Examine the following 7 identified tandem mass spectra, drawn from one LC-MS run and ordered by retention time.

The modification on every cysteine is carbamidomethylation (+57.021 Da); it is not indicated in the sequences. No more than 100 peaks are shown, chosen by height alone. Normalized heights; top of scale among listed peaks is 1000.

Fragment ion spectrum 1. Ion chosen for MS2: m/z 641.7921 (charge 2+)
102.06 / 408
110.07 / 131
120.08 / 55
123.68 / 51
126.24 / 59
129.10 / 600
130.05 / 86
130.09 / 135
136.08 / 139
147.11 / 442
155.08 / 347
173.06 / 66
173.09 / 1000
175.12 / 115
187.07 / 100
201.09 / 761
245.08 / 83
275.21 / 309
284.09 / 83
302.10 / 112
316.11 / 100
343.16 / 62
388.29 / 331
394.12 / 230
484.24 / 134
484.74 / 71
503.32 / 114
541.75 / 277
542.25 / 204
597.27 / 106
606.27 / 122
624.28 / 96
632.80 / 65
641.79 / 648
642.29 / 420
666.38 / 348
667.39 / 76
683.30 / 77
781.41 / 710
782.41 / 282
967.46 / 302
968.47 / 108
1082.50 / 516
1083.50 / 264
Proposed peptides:
#1 AEDGEN[Deamidated]YDIKK	99%
Order not fixed by the main ion series: G4-E5
Assigned peaks:
mz,ion
147.11,y1
275.21,y2
388.29,y3
503.32,y4
666.38,y5
781.41,y6
967.46,y8
484.24,y8^2
1082.50,y9
541.75,y9^2
606.27,y10^2
201.09,b2
316.11,b3
129.10,y1-18
130.09,y1-17
597.27,y10-18^2
173.09,a2
641.79,prec^2
173.06,int DG
187.07,int GE
245.08,int ED
284.09,int EDG-18
302.10,int EDG
394.12,int N[Deamidated]YD
102.06,Imm-E
136.08,Imm-Y
484.74,y8^2 isotope
542.25,y9^2 isotope
968.47,y8 isotope
1083.50,y9 isotope

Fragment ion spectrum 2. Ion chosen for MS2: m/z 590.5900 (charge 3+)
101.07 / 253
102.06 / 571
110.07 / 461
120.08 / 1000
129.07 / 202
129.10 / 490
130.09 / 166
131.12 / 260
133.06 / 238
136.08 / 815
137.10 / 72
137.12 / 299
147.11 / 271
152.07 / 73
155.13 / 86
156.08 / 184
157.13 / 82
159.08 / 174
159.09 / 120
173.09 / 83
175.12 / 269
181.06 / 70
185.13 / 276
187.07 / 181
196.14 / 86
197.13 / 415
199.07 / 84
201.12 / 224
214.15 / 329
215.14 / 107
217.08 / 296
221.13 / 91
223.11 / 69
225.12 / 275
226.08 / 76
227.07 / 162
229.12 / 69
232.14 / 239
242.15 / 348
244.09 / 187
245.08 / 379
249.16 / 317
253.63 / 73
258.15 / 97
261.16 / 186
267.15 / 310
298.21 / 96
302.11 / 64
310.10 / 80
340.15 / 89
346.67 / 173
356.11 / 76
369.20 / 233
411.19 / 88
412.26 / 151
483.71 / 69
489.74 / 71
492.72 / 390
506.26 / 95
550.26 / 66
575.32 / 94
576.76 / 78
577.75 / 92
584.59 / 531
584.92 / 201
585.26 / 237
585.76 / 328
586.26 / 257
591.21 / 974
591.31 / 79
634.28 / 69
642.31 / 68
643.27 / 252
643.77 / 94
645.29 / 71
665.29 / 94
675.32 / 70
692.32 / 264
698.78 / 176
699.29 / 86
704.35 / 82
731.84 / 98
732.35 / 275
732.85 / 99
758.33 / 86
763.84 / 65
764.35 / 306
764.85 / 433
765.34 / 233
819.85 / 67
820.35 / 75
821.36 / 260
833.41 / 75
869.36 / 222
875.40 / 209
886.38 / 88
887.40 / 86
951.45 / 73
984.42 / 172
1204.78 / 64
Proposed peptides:
#1 QIDQN[Deamidated]WYEGEHHGR	95%
Order not fixed by the main ion series: Q1-I2, D3-Q4, G9-E10
Assigned peaks:
mz,ion
175.12,y1
232.14,y2
369.20,y3
506.26,y4
253.63,y4^2
692.32,y6
346.67,y6^2
821.36,y7
411.19,y7^2
984.42,y8
492.72,y8^2
585.76,y9^2
643.27,y10^2
242.15,b2
483.71,y8-18^2
576.76,y9-18^2
698.78,y11-17^2
225.12,b2-17
340.15,b3-17
101.07,a1
214.15,a2
584.59,prec-18^3
102.06,Imm-E
110.07,Imm-H
136.08,Imm-Y
159.09,Imm-W
584.92,prec-18^3 isotope
585.26,prec-18^3 2nd isotope
586.26,y9^2 isotope
643.77,y10^2 isotope
699.29,y11-17^2 isotope

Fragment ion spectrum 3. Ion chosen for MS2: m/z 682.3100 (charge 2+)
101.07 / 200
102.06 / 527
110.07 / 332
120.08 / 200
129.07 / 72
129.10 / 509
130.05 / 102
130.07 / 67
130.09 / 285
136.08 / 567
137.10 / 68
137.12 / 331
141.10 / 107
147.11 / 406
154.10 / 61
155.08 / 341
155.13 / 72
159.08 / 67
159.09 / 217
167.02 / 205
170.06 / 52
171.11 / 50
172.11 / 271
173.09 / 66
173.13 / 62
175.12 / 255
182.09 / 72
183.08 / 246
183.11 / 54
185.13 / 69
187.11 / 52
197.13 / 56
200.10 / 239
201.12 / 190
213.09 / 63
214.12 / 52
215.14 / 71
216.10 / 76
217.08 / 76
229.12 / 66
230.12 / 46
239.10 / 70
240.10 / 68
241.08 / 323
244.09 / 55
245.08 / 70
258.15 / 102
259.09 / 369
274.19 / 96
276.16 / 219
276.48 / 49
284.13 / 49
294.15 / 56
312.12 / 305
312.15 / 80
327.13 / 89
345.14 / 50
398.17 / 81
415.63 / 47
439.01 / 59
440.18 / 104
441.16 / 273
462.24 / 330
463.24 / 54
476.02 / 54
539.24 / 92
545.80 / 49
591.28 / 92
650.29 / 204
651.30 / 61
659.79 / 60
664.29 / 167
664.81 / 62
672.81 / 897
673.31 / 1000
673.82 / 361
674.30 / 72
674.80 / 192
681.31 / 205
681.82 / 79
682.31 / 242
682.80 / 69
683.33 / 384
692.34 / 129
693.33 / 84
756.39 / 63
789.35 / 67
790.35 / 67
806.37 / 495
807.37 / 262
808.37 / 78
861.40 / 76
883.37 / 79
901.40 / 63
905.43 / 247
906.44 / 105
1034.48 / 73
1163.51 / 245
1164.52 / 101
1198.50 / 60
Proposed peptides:
#1 QAEEVNTEWEK isolated at M+1	90%
Order not fixed by the main ion series: Q1-A2, N6-T7
Assigned peaks:
mz,ion
147.11,y1
276.16,y2
462.24,y3
591.28,y4
806.37,y6
905.43,y7
1034.48,y8
1163.51,y9
200.10,b2
901.40,b8
129.10,y1-18
130.09,y1-17
258.15,y2-18
674.30,y5-18
789.35,y6-17
182.09,b2-18
183.08,b2-17
312.12,b3-17
440.18,b4-18
441.16,b4-17
539.24,b5-18
883.37,b8-18
1198.50,b10-18
101.07,a1
172.11,a2
672.81,prec-18^2
673.31,prec-17^2
201.12,int EV-28
214.12,int VN
216.10,int NT
229.12,int EV
241.08,int EE-18
259.09,int EE
327.13,int NTE-18
345.14,int NTE
102.06,Imm-E
159.09,Imm-W
463.24,y3 isotope
673.82,prec-17^2 isotope
790.35,y6-17 isotope
807.37,y6 isotope
808.37,y6 2nd isotope
906.44,y7 isotope
1164.52,y9 isotope

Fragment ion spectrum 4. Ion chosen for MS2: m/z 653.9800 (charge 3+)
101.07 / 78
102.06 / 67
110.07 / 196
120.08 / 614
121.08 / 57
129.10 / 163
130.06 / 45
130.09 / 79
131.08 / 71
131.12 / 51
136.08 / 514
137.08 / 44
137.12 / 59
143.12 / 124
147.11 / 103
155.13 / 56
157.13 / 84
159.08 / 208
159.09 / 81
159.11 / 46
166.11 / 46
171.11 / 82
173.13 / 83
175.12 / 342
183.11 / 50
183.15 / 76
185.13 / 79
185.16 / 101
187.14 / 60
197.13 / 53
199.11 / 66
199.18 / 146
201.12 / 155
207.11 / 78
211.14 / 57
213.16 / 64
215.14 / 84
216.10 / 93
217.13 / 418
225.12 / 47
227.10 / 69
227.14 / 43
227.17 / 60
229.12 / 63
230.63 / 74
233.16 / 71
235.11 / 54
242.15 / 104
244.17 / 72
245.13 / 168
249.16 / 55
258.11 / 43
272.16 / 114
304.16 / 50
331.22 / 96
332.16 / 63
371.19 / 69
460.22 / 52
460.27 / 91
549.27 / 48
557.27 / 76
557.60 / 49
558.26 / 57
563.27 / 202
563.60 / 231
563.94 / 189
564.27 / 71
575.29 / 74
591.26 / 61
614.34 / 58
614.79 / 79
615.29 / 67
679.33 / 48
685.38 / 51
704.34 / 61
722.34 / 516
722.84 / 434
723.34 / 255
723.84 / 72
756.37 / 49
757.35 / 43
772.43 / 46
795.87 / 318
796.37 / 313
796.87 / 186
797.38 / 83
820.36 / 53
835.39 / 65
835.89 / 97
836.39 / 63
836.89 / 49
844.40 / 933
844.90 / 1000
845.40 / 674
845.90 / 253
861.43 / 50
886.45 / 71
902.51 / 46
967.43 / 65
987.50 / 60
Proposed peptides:
#1 TGIPFSQMIFFDDERR isolated at M+1	90%
Order not fixed by the main ion series: T1-G2, S6-Q7, I9-D12
Assigned peaks:
mz,ion
175.12,y1
331.22,y2
166.11,y2^2
230.63,y3^2
575.29,y4
549.27,y8^2
614.79,y9^2
722.34,y11^2
795.87,y12^2
844.40,y13^2
563.27,y13^3
159.08,b2
272.16,b3
557.27,y4-18
558.26,y4-17
820.36,y6-17
967.43,y7-17
835.39,y13-18^2
131.08,a2
244.17,a3
143.12,int GI-28
171.11,int GI
183.15,int IP-28
211.14,int IP
216.10,int SQ
217.13,int PF-28
245.13,int PF
332.16,int PFS
591.26,int PFSQM
704.34,int PFSQMI
101.07,Imm-Q
102.06,Imm-E
120.08,Imm-F
121.08,Imm-F isotope
563.60,y13^3 isotope
563.94,y13^3 2nd isotope
564.27,y13^3 3rd isotope
615.29,y9^2 isotope
722.84,y11^2 isotope
723.34,y11^2 2nd isotope
723.84,y11^2 3rd isotope
796.37,y12^2 isotope
796.87,y12^2 2nd isotope
797.38,y12^2 3rd isotope
835.89,y13-18^2 isotope
844.90,y13^2 isotope
845.40,y13^2 2nd isotope
845.90,y13^2 3rd isotope

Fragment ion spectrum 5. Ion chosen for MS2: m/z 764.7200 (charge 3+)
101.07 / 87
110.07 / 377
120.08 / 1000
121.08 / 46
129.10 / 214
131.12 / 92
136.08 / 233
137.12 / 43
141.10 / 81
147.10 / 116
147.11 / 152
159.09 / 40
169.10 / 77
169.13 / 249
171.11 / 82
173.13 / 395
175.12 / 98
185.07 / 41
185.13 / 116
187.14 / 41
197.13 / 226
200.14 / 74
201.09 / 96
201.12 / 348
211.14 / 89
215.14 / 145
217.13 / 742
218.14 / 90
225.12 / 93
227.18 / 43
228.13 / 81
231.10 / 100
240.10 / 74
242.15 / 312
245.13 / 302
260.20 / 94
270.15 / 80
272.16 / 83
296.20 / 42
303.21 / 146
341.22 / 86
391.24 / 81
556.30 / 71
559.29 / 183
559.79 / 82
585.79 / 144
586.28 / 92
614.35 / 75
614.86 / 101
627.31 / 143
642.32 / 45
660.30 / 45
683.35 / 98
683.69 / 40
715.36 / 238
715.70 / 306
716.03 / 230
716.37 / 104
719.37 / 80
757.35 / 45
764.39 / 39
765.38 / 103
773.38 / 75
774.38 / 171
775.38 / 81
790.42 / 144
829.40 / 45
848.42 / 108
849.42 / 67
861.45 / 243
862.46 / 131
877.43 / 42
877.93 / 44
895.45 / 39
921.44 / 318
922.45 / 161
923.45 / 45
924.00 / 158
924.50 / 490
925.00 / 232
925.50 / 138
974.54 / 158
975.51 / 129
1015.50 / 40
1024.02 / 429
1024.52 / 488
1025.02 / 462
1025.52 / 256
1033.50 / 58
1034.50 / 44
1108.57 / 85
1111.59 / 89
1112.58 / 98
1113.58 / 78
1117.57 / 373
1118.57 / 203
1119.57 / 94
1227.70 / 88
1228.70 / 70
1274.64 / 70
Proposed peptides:
#1 FPPATENFLYHLAAAEQMLK isolated at M+1	90%
Order not fixed by the main ion series: P3-N7, F8-L9, A15-Q17
Assigned peaks:
mz,ion
147.11,y1
260.20,y2
391.24,y3
719.37,y6
790.42,y7
861.45,y8
974.54,y9
1111.59,y10
556.30,y10^2
1274.64,y11
1024.02,y18^2
715.36,y19^3
245.13,b2
757.35,b7
129.10,y1-18
773.38,y7-17
1015.50,y18-17^2
217.13,a2
764.39,prec^3
270.15,int PAT
660.30,int PATENF
101.07,Imm-Q
110.07,Imm-H
120.08,Imm-F
136.08,Imm-Y
121.08,Imm-F isotope
218.14,a2 isotope
715.70,y19^3 isotope
716.03,y19^3 2nd isotope
716.37,y19^3 3rd isotope
1024.52,y18^2 isotope
1025.02,y18^2 2nd isotope
1025.52,y18^2 3rd isotope

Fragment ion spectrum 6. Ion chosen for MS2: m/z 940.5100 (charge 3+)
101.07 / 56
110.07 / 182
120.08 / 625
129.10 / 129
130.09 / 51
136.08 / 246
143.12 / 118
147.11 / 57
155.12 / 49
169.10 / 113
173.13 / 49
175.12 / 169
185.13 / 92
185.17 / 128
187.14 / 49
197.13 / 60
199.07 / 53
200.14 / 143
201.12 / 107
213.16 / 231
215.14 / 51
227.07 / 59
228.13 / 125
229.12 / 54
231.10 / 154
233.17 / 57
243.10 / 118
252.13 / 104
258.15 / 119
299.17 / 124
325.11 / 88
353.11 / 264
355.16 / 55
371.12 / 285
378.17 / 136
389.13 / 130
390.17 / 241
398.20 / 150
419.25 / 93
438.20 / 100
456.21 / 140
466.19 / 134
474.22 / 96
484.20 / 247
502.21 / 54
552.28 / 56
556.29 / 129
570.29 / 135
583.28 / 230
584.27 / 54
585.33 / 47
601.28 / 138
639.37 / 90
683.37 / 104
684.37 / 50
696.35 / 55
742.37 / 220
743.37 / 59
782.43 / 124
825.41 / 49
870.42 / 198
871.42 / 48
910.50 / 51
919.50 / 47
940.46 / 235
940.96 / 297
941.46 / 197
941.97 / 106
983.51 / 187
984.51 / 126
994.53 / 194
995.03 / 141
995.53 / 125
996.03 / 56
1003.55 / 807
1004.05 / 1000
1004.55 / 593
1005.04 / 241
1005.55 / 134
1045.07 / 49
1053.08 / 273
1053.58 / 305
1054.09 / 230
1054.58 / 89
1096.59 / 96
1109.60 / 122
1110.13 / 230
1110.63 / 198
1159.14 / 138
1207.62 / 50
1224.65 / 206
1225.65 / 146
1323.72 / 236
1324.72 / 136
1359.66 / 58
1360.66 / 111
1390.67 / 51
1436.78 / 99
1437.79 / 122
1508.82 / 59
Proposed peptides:
#1 EDGSIVIVPATQTAIVQLLQGEHMLR isolated at M+1	90%
Order not fixed by the main ion series: E1-S4, T11-A14, G21-E22, M24-L25
Assigned peaks:
mz,ion
175.12,y1
419.25,y3
556.29,y4
742.37,y6
870.42,y7
983.51,y8
1096.59,y9
1224.65,y10
1323.72,y11
1436.78,y12
919.50,y16^2
1003.55,y18^2
1053.08,y19^2
1159.14,y21^2
389.13,b4
502.21,b5
601.28,b6
910.50,b9
1207.62,y10-17
994.53,y18-18^2
227.07,b2-18
371.12,b4-18
484.20,b5-18
583.28,b6-18
696.35,b7-18
474.22,a5
258.15,int GSI
299.17,int LQG
398.20,int PATQ
570.29,int PATQTA
101.07,Imm-Q
110.07,Imm-H
743.37,y6 isotope
871.42,y7 isotope
984.51,y8 isotope
995.03,y18-18^2 isotope
995.53,y18-18^2 2nd isotope
996.03,y18-18^2 3rd isotope
1004.05,y18^2 isotope
1004.55,y18^2 2nd isotope
1005.04,y18^2 3rd isotope
1053.58,y19^2 isotope
1054.09,y19^2 2nd isotope
1225.65,y10 isotope
1324.72,y11 isotope
1437.79,y12 isotope

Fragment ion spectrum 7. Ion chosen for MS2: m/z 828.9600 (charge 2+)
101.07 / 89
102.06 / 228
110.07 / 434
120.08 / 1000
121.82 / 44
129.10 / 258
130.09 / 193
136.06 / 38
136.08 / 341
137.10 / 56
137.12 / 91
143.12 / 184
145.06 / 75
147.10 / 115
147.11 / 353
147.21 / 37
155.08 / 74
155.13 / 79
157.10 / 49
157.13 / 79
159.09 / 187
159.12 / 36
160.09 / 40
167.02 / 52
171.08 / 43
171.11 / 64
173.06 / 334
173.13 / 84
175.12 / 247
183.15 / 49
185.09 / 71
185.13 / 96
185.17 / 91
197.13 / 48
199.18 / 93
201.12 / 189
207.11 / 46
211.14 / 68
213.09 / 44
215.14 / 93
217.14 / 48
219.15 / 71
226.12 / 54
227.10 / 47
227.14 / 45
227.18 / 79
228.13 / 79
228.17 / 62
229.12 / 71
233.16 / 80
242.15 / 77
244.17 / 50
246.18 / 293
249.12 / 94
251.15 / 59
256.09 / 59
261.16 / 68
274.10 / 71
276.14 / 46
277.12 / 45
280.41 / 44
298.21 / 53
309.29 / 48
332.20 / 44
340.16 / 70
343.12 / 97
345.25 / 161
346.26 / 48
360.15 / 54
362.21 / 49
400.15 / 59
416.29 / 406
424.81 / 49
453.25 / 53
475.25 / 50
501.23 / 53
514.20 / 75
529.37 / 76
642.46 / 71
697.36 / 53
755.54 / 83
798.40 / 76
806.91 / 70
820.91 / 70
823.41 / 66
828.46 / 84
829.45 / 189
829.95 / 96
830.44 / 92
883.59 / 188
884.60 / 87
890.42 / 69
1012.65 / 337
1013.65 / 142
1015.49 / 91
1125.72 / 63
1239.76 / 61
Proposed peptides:
#1 [Carbamyl]-ETSGNLEQLLLAVVK	99%
Order not fixed by the main ion series: S3-G4
Assigned peaks:
mz,ion
147.11,y1
246.18,y2
345.25,y3
416.29,y4
529.37,y5
642.46,y6
755.54,y7
883.59,y8
1012.65,y9
1125.72,y10
1239.76,y11
173.06,b1
274.10,b2
1015.49,b9
129.10,y1-18
130.09,y1-17
228.17,y2-18
256.09,b2-18
343.12,b3-18
400.15,b4-18
514.20,b5-18
145.06,a1
298.21,int LLA
360.15,int TSGN
101.07,Imm-Q
102.06,Imm-E
346.26,y3 isotope
884.60,y8 isotope
1013.65,y9 isotope

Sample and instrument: Taxon: Homo sapiens. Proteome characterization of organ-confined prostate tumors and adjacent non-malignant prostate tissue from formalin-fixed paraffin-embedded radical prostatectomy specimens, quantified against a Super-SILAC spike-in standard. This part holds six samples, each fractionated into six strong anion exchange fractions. Experimental condition: material: prostate tissue, FFPE radical prostatectomy; method: Super-SILAC spike-in standard, Q Exactive; extract: whole cell protein extract, FASP digest, SAX fractionation. Proteins were cut into peptides with trypsin. These are HCD spectra.